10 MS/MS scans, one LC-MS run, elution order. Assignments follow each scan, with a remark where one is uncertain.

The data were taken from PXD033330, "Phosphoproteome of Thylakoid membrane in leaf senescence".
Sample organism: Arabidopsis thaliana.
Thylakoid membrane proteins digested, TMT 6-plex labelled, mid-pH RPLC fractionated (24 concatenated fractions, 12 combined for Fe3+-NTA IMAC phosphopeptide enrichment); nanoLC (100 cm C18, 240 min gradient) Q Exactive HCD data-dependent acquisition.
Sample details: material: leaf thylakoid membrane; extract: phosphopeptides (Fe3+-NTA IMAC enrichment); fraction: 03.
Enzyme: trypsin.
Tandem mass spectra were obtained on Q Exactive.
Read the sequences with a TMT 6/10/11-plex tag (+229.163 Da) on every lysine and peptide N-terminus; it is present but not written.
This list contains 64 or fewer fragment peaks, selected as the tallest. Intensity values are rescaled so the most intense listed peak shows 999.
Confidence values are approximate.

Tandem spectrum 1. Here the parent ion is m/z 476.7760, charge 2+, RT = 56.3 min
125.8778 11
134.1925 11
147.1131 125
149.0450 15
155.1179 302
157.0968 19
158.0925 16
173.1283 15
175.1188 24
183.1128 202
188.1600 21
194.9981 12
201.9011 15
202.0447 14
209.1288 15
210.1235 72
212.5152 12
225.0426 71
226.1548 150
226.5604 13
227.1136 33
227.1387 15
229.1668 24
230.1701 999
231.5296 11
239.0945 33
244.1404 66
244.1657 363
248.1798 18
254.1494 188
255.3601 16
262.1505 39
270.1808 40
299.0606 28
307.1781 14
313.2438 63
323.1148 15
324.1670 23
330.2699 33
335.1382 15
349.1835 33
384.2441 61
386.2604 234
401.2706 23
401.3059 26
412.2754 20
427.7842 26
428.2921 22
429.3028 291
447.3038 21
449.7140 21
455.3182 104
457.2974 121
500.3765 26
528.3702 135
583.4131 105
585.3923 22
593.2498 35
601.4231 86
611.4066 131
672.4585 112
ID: no confident match
Precursor neutral mass: 951.537 Da

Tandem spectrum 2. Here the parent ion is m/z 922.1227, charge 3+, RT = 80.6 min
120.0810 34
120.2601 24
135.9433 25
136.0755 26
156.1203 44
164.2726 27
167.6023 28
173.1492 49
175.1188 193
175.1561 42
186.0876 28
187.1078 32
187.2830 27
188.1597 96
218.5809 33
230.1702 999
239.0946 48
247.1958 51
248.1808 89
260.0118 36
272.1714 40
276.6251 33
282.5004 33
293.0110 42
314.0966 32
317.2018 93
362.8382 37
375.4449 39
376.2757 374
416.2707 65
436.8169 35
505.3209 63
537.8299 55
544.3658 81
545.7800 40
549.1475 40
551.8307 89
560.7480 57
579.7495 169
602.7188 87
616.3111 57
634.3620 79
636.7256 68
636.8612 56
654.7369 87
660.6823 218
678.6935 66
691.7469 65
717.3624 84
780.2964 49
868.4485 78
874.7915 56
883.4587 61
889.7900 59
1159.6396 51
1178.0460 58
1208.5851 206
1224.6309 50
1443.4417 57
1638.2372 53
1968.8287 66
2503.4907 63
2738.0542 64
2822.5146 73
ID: unidentified
Precursor neutral mass: 2763.346 Da

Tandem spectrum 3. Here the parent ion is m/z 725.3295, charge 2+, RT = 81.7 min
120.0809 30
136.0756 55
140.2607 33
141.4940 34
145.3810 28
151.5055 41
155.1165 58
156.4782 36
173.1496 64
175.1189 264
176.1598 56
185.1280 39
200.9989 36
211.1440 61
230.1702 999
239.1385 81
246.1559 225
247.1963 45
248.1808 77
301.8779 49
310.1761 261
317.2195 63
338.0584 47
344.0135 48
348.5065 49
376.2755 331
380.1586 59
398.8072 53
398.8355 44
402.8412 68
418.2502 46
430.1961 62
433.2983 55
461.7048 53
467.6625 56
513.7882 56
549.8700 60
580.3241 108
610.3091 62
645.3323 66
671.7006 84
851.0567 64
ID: no confident match
Precursor neutral mass: 1448.644 Da

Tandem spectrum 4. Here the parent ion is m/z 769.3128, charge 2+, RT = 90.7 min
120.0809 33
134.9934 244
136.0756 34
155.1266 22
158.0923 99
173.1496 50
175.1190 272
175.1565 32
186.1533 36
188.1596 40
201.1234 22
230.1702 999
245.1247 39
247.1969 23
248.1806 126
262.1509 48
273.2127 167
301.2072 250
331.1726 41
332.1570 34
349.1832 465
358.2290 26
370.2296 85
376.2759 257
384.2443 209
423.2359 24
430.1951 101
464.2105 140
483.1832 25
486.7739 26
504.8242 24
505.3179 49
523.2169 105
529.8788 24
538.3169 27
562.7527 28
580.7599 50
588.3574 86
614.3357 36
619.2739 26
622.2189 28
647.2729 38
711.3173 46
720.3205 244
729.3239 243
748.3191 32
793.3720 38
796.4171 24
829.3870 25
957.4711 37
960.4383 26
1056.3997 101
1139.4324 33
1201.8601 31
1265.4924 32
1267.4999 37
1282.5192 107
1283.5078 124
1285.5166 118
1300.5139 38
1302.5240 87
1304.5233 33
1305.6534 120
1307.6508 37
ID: no confident match
Precursor neutral mass: 1536.611 Da

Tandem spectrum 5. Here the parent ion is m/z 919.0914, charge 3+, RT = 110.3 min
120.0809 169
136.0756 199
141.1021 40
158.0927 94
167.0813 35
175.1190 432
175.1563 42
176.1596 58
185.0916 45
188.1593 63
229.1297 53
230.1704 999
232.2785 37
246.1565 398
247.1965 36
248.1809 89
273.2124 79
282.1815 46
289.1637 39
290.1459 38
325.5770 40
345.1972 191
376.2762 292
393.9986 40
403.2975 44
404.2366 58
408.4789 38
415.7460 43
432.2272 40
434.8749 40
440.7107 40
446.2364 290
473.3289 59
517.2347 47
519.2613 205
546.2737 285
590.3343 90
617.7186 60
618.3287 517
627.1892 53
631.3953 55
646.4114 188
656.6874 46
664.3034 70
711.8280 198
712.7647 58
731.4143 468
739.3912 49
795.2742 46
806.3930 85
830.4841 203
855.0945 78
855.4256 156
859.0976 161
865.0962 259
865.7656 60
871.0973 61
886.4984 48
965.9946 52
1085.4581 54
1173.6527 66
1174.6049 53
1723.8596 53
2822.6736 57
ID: DSSVLFSVSSPMREY(+79.97)EWAEAR [doubtful, 30%]; else DSSVLFS(+79.97)VSSPMREYEWAEAR [doubtful, 30%]; else DSSVLFSVSS(+79.97)PMREYEWAEAR [doubtful, 10%]; else DSSVLFSVS(+79.97)SPMREYEWAEAR [doubtful, 5%]
Localization is not certain.
Precursor neutral mass: 2754.252 Da
Interpreted peaks (top candidate):
120.0809 169 immonium F
136.0756 199 immonium Y
141.1021 40 ?
158.0927 94 y1-NH3
167.0813 35 ?
175.1190 432 y1
175.1563 42 ?
176.1596 58 ?
185.0916 45 ?
188.1593 63 ?
229.1297 53 y2-NH3
230.1704 999 whole tag
232.2785 37 ?
246.1565 398 y2
247.1965 36 ?
248.1809 89 ?
273.2124 79 ?
282.1815 46 ?
289.1637 39 ?
290.1459 38 ?
325.5770 40 ?
345.1972 191 b1
376.2762 292 ?
393.9986 40 ?
403.2975 44 ?
404.2366 58 a2
408.4789 38 ?
415.7460 43 ?
432.2272 40 b2
434.8749 40 ?
440.7107 40 ?
446.2364 290 y4
473.3289 59 ?
517.2347 47 ?
519.2613 205 b3
546.2737 285 ?
590.3343 90 a4
617.7186 60 ?
618.3287 517 b4
627.1892 53 ?
631.3953 55 ?
646.4114 188 ?
656.6874 46 ?
664.3034 70 ?
711.8280 198 ?
712.7647 58 ?
731.4143 468 b5
739.3912 49 ?
795.2742 46 ?
806.3930 85 ?
830.4841 203 ?
855.0945 78 ?
855.4256 156 ?
859.0976 161 ?
865.0962 259 ?
865.7656 60 ?
871.0973 61 ?
886.4984 48 ?
965.9946 52 ?
1085.4581 54 ?
1173.6527 66 ?
1174.6049 53 ?
1723.8596 53 ?
2822.6736 57 ?

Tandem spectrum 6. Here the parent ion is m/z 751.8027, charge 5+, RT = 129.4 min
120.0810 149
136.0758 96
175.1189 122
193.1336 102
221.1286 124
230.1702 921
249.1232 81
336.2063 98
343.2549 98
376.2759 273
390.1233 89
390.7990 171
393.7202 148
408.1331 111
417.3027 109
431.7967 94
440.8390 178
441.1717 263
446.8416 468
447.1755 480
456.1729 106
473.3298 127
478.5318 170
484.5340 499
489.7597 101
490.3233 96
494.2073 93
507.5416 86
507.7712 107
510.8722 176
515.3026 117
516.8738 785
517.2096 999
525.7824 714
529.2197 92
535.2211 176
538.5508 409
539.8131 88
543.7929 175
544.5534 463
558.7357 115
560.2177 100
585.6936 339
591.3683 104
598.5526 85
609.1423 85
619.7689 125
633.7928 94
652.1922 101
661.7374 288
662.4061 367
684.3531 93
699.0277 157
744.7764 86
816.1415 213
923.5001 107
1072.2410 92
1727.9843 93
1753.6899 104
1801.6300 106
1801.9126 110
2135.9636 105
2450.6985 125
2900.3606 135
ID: LFTASSSAM(+15.99)AY(+79.97)GLEPQKSGEKPSVEK [tentative, 45%]; else LFTASSSAM(+15.99)AYGLEPQKSGEKPS(+79.97)VEK [doubtful, 5%]
Localization is not certain.
Precursor neutral mass: 3753.977 Da
Interpreted peaks (top candidate):
120.0810 149 immonium F
136.0758 96 immonium Y
175.1189 122 ?
193.1336 102 ?
221.1286 124 ?
230.1702 921 whole tag
249.1232 81 ?
336.2063 98 ?
343.2549 98 b1
376.2759 273 y1
390.1233 89 ?
390.7990 171 ?
393.7202 148 ?
408.1331 111 ?
417.3027 109 ?
431.7967 94 ?
440.8390 178 ?
441.1717 263 ?
446.8416 468 ?
447.1755 480 ?
456.1729 106 ?
473.3298 127 ?
478.5318 170 ?
484.5340 499 ?
489.7597 101 ?
490.3233 96 b2
494.2073 93 ?
507.5416 86 ?
507.7712 107 ?
510.8722 176 ?
515.3026 117 ?
516.8738 785 ?
517.2096 999 ?
525.7824 714 ?
529.2197 92 ?
535.2211 176 ?
538.5508 409 ?
539.8131 88 ?
543.7929 175 ?
544.5534 463 ?
558.7357 115 ?
560.2177 100 ?
585.6936 339 ?
591.3683 104 b3
598.5526 85 ?
609.1423 85 ?
619.7689 125 ?
633.7928 94 ?
652.1922 101 ?
661.7374 288 ?
662.4061 367 b4
684.3531 93 ?
699.0277 157 ?
744.7764 86 ?
816.1415 213 ?
923.5001 107 b7
1072.2410 92 ?
1727.9843 93 ?
1753.6899 104 ?
1801.6300 106 ?
1801.9126 110 ?
2135.9636 105 ?
2450.6985 125 ?
2900.3606 135 ?

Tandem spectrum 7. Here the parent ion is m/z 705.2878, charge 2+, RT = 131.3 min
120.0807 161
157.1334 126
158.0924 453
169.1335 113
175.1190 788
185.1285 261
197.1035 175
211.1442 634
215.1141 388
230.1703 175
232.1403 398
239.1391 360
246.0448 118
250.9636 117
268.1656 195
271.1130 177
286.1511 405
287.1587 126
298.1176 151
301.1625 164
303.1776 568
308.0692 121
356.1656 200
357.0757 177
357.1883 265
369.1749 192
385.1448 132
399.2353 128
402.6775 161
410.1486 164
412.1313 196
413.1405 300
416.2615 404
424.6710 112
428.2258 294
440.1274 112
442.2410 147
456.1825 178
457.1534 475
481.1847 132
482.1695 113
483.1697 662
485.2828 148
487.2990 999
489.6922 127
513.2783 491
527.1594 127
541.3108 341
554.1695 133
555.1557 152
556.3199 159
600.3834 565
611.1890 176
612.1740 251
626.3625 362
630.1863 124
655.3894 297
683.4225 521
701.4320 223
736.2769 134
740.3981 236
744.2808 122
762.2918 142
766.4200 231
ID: unassigned
Precursor neutral mass: 1408.561 Da

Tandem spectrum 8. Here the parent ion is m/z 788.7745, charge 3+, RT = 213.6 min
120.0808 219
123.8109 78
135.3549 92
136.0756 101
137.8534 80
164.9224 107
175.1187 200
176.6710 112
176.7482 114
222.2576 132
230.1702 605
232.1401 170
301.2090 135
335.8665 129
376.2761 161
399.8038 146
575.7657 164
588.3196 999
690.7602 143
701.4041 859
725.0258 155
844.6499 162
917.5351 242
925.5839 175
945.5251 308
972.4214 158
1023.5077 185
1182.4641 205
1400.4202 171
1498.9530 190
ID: QTELPFLLAVEDVFSITGR [fairly confident, 90%]
Share of listed intensity explained: 57%; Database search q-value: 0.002; Precursor neutral mass: 2363.302 Da
Interpreted peaks:
120.0808 219 immonium F
123.8109 78 ?
135.3549 92 ?
136.0756 101 ?
137.8534 80 ?
164.9224 107 ?
175.1187 200 y1
176.6710 112 ?
176.7482 114 ?
222.2576 132 ?
230.1702 605 whole tag
232.1401 170 y2
301.2090 135 ?
335.8665 129 ?
376.2761 161 ?
399.8038 146 ?
575.7657 164 ?
588.3196 999 b3
690.7602 143 ?
701.4041 859 b4
725.0258 155 ?
844.6499 162 ?
917.5351 242 a6
925.5839 175 ?
945.5251 308 b6
972.4214 158 ?
1023.5077 185 y9
1182.4641 205 ?
1400.4202 171 ?
1498.9530 190 ?

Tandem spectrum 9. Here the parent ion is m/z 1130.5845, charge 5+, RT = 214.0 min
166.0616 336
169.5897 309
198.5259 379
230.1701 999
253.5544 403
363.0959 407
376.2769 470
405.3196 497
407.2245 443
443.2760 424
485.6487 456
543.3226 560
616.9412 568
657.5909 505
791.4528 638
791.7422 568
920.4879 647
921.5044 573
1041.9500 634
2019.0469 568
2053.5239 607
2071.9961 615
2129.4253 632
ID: not identified
Precursor neutral mass: 5647.886 Da

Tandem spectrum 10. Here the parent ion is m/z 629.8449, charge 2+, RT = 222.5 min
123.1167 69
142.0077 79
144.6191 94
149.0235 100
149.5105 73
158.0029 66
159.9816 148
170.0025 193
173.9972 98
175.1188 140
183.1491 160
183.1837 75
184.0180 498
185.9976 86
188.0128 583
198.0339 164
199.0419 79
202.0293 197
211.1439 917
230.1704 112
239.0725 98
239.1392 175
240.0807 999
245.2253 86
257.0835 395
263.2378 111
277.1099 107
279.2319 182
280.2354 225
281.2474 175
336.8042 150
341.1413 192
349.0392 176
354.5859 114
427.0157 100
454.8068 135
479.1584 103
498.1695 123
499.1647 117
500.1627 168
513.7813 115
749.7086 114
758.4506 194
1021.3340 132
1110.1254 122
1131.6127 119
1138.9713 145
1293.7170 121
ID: unidentified
Precursor neutral mass: 1257.675 Da